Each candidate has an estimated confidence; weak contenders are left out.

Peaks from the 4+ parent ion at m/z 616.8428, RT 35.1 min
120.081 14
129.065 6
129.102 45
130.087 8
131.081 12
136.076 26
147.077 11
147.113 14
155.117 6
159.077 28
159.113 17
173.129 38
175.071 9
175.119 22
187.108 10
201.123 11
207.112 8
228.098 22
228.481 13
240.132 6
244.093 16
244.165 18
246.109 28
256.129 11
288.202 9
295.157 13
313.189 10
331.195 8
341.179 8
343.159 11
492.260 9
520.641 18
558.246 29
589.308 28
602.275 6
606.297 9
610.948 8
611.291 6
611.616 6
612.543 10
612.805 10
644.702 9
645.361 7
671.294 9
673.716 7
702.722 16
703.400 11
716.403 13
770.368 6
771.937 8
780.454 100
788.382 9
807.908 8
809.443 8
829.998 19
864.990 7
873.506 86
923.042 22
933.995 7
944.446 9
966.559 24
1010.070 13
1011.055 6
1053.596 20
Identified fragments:
y1+ +K: 147.113
y3+ +PS: 331.195
y14++: 780.454
y14+++: 520.641
y15++ +V: 829.998
y16++ +S: 873.506
y17++ +V: 923.042
y18++ +S: 966.559
y18+++: 644.702
y19++ +S: 1010.070
y19+++: 673.716
y20++ +S: 1053.596
y20+++: 702.722
b2+ +TG: 159.077
b3+ +S: 246.109
y1-H2O+: 129.102
y1-NH3+: 130.087
y3-H2O+: 313.189
y14-NH3++: 771.937
y16-NH3++: 864.990
b3-H2O+: 228.098
b4-H2O+: 341.179
b7-H2O+: 602.275
b9-H2O+: 788.382
a2+: 131.081
SS-CO internal: 147.077
SV-CO internal: 159.113
SI-CO internal: 173.129
SS internal: 175.071
SV internal: 187.108
SI internal: 201.123
Candidates, best first:
#1 TGSISSSVSVPAKPERRPSLPPSK | 90%
Monoisotopic mass: 2463.3445 Da
Share of listed intensity explained: 63%
Backbone bonds with an ion: 11 of 23
From protein: Zinc finger CCCH domain-containing protein 14 (ZC3H14, Q6PJT7)
Location: 325-348
Neutral mass: 2463.342 Da
Order not shown by the fragments: T1-G2, P11-P21, P22-S23

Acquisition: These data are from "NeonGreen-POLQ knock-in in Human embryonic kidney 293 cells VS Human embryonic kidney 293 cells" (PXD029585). The sample comes from Homo sapiens. Conditions of this sample: strain: HEK-293T; material: nuclear extract; extract: mNeonGreen-Trap immunoprecipitation. Digestion enzyme: trypsin. Fragment spectra were generated by HCD and measured on Orbitrap Exploris 480.